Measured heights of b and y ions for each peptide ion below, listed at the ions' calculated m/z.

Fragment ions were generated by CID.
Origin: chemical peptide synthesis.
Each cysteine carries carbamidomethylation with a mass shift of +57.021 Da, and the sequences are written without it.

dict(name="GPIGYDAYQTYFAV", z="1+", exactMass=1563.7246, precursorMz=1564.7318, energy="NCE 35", peak_list=[(965.436,100,"b9"),(1066.484,74,"b10"),(1229.547,74,"b11"),(837.378,56,"b8"),(1447.653,48,"b13"),(1376.616,45,"b12"),(603.277,44,"b6"),(962.462,32,"y8"),(1507.710,20,"y13"),(674.314,15,"b7"),(891.425,14,"y7"),(728.361,10,"y6"),(1077.489,10,"y9"),(1297.573,7,"y11"),(600.303,7,"y5"),(488.250,5,"b5"),(1240.552,5,"y10")])

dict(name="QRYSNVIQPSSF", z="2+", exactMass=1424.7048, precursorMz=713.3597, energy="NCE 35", peak_list=[(989.516,100,"b8"),(437.203,66,"y4"),(630.820,50,"b11++"),(861.458,28,"b7"),(565.262,23,"y5"),(649.305,15,"b5"),(649.330,15,"y11++"),(678.346,13,"y6"),(535.262,9,"b4"),(748.374,8,"b6"),(253.118,7,"y2"),(495.262,4,"b8++"),(587.304,3,"b10++"),(431.233,3,"b7++"),(340.150,3,"y3"),(448.230,3,"b3"),(891.457,3,"y8"),(777.414,3,"y7"),(1260.633,2,"b11"),(374.690,2,"b6++"),(1086.569,2,"b9"),(1173.601,2,"b10"),(543.788,2,"b9++"),(978.489,2,"y9"),(1141.552,1,"y10"),(285.167,1,"b2")])

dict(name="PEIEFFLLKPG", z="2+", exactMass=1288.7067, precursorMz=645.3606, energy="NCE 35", peak_list=[(1117.629,100,"b9"),(989.534,73,"b8"),(301.187,24,"y3"),(876.450,20,"b7"),(763.366,13,"b6"),(1063.619,12,"y9"),(821.492,8,"y7"),(674.424,8,"y6"),(950.535,8,"y8"),(469.229,6,"b4"),(616.298,6,"b5"),(227.103,6,"b2"),(527.355,6,"y5"),(414.271,5,"y4"),(340.187,4,"b3"),(607.845,3,"b10++"),(1192.661,1,"y10"),(559.318,1,"b9++"),(532.313,1,"y9++"),(411.250,1,"y7++"),(596.834,1,"y10++")])